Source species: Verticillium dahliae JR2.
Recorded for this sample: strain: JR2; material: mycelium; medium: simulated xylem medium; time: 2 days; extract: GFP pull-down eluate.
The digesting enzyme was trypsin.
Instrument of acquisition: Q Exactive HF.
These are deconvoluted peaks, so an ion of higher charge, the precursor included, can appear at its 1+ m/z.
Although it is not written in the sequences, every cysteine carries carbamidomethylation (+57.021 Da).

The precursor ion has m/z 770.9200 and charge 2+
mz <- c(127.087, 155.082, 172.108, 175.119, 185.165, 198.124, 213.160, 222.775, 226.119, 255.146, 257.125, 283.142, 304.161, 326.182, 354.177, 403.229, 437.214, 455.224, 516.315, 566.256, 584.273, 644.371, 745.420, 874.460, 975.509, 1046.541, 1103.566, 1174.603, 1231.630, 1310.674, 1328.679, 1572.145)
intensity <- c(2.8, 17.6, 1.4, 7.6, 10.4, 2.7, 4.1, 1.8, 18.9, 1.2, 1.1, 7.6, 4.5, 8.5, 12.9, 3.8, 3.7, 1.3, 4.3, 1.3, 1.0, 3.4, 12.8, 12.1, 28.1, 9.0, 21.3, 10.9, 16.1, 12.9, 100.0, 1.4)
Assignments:
  1328.68 y13
  975.51 y8
  1103.57 y10
  226.12 int(PGA)
  155.08 int(PG)
  1231.63 y12
  1310.67 y13-18
  354.18 int(PGAGA)
  745.42 y6
  874.46 y7
  1174.60 y11
  185.17 a2
  1046.54 y9
  283.14 int(PGAG)
  175.12 y1
  304.16 y2
  516.32 y4
  213.16 b2
  403.23 y3
  644.37 y5
  127.09 int(PG-28)
  455.22 int(PGAGAT)
  257.13 int(GAGA)
Assignment: LVPGAGATETQLVER
Chance of being right: 0.99
PTMs: none
Elemental formula: C66H113N19O23
Calculated mass: 1539.8257 Da
Precursor mass error: -0.1 ppm
Bonds covered: 13 of 14
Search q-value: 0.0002
Precursor neutral mass: 1539.825 Da